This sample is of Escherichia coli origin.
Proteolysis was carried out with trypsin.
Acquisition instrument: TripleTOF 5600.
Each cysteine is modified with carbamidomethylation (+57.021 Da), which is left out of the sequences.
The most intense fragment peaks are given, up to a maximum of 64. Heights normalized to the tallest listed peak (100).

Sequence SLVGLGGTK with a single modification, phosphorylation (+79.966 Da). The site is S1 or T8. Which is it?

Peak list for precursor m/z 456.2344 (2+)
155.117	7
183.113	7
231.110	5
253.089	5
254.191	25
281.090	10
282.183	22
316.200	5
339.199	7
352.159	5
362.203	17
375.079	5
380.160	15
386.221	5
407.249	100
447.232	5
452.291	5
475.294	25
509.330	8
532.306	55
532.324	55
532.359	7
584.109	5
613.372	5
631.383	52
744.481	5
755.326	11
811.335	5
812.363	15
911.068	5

The modification is located at S1, i.e. S[Phospho]LVGLGGTK. A modification at S1 accounts for y5 at 475.294, y6 at 532.306 and y7 at 631.383, whereas one at T8 does not.

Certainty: almost certain, 99%
Peak annotations: 407.249 [precursor-H3PO4^2], 532.306 [y6], 631.383 [y7], 475.294 [y5], 282.183 [b3-H3PO4], 362.203 [y4], 380.160 [b3], 281.090 [b2], 183.113 [b2-H3PO4], 339.199 [b4-H3PO4], 352.159 [a3], 447.232 [precursor-H2O^2], 452.291 [b5-H3PO4], 613.372 [y7-H2O]